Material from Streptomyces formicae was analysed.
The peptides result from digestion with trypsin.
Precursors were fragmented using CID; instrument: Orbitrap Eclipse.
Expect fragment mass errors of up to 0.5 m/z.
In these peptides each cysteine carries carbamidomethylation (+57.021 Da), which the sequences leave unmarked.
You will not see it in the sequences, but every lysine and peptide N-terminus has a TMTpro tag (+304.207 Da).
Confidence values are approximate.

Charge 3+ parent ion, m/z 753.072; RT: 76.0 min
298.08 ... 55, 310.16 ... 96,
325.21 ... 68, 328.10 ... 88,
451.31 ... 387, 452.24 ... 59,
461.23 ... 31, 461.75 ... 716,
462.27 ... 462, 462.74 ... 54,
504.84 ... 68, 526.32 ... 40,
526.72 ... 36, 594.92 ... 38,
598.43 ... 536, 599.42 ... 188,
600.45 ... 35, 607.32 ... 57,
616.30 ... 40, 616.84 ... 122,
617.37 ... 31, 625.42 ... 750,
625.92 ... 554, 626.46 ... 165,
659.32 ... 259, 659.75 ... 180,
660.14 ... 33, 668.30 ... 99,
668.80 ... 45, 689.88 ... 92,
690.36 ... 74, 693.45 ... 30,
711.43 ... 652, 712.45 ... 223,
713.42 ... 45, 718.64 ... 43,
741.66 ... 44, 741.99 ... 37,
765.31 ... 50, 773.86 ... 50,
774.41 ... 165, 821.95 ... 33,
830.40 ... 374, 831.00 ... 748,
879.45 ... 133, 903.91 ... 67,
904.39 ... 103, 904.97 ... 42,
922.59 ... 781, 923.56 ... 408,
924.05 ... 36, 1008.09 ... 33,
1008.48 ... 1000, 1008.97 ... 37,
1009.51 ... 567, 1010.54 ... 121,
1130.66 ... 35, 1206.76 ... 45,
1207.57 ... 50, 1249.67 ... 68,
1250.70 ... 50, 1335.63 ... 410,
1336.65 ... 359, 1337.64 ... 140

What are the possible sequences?
DYGAPAEPTEPNLFK, secure

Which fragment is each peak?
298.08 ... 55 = unknown, 310.16 ... 96 = unknown,
325.21 ... 68 = unknown, 328.10 ... 88 = unknown,
451.31 ... 387 = y(1), 452.24 ... 59 = y(1) isotope,
461.23 ... 31 = unknown, 461.75 ... 716 = y(5)++,
462.27 ... 462 = unknown, 462.74 ... 54 = unknown,
504.84 ... 68 = b(7)++, 526.32 ... 40 = y(6)++,
526.72 ... 36 = unknown, 594.92 ... 38 = b(9)-H2O++,
598.43 ... 536 = y(2), 599.42 ... 188 = y(2) isotope,
600.45 ... 35 = unknown, 607.32 ... 57 = unknown,
616.30 ... 40 = y(8)-H2O++, 616.84 ... 122 = unknown,
617.37 ... 31 = unknown, 625.42 ... 750 = y(8)++,
625.92 ... 554 = unknown, 626.46 ... 165 = unknown,
659.32 ... 259 = b(10)-H2O++, 659.75 ... 180 = unknown,
660.14 ... 33 = unknown, 668.30 ... 99 = b(10)++,
668.80 ... 45 = unknown, 689.88 ... 92 = y(9)++,
690.36 ... 74 = unknown, 693.45 ... 30 = unknown,
711.43 ... 652 = y(3), 712.45 ... 223 = y(3) isotope,
713.42 ... 45 = unknown, 718.64 ... 43 = unknown,
741.66 ... 44 = unknown, 741.99 ... 37 = unknown,
765.31 ... 50 = unknown, 773.86 ... 50 = unknown,
774.41 ... 165 = unknown, 821.95 ... 33 = unknown,
830.40 ... 374 = b(13)++, 831.00 ... 748 = unknown,
879.45 ... 133 = b(6), 903.91 ... 67 = unknown,
904.39 ... 103 = b(14)++, 904.97 ... 42 = unknown,
922.59 ... 781 = y(5), 923.56 ... 408 = y(5) isotope,
924.05 ... 36 = unknown, 1008.09 ... 33 = unknown,
1008.48 ... 1000 = b(7), 1008.97 ... 37 = unknown,
1009.51 ... 567 = unknown, 1010.54 ... 121 = unknown,
1130.66 ... 35 = unknown, 1206.76 ... 45 = unknown,
1207.57 ... 50 = unknown, 1249.67 ... 68 = y(8),
1250.70 ... 50 = y(8) isotope, 1335.63 ... 410 = b(10),
1336.65 ... 359 = b(10) isotope, 1337.64 ... 140 = unknown

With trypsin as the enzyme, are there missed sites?
None.

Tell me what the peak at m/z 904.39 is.
The m/z 904.39 peak is b(14)++, meaning the first 14 residues (DYGAPAEPTEPNLF), charge 2+.

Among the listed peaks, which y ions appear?
y1, y2, y3, y5, y6, y8 and y9.

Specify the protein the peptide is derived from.
Aminopeptidase N (KY5_1178, A0A291Q3X4), residues 394 to 408.